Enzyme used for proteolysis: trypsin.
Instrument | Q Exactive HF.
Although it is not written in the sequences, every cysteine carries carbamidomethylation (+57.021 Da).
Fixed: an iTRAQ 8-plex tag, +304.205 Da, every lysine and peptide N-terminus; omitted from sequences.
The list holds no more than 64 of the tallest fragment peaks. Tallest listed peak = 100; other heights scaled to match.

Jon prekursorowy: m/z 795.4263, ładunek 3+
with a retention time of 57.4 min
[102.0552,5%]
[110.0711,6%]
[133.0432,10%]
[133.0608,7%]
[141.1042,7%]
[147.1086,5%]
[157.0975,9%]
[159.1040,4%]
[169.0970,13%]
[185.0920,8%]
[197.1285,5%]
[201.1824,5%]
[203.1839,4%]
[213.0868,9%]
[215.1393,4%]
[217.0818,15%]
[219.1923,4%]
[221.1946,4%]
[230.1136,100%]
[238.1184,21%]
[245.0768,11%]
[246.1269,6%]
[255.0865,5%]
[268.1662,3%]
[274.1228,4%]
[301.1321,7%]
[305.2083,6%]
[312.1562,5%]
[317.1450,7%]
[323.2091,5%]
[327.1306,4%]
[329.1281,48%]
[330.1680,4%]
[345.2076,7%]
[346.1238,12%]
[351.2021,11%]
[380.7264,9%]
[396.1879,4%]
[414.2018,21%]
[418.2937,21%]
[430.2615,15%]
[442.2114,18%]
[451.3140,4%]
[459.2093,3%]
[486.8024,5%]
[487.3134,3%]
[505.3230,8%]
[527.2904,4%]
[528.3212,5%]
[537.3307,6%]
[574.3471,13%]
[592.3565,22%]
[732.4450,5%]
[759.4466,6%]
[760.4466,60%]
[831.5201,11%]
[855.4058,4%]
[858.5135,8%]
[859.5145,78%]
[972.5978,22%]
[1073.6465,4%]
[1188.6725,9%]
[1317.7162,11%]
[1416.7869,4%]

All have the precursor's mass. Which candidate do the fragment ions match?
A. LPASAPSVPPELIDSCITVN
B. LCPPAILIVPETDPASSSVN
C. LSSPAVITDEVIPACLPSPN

LSSPAVITDEVIPACLPSPN, candidate C. Match counts for b and y ions: 2 for A, 2 for B and 16 for C.

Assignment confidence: 99%
Matched peaks:
* 102.0552 = immonium E
* 133.0432 = immonium C(cam)
* 133.0608 = y1
* 157.0975 = int. SP-CO
* 169.0970 = int. PA
* 185.0920 = int. SP
* 197.1285 = int. IT-H2O
* 213.0868 = y2-NH3
* 215.1393 = int. IT
* 217.0818 = int. TD
* 230.1136 = y2
* 245.0768 = int. DE
* 246.1269 = int. CL-CO
* 268.1662 = int. PAV
* 274.1228 = int. CL
* 317.1450 = y3
* 329.1281 = int. PAC
* 346.1238 = int. TDE
* 396.1879 = y4-H2O
* 414.2018 = y4
* 418.2937 = b1
* 442.2114 = int. IPAC
* 459.2093 = int. ITDE
* 487.3134 = b2-H2O
* 505.3230 = b2
* 527.2904 = y5
* 574.3471 = b3-H2O
* 592.3565 = b3
* 760.4466 = b5
* 831.5201 = a6
* 855.4058 = y8
* 859.5145 = b6
* 972.5978 = b7
* 1073.6465 = b8
* 1188.6725 = b9
* 1317.7162 = b10
* 1416.7869 = b11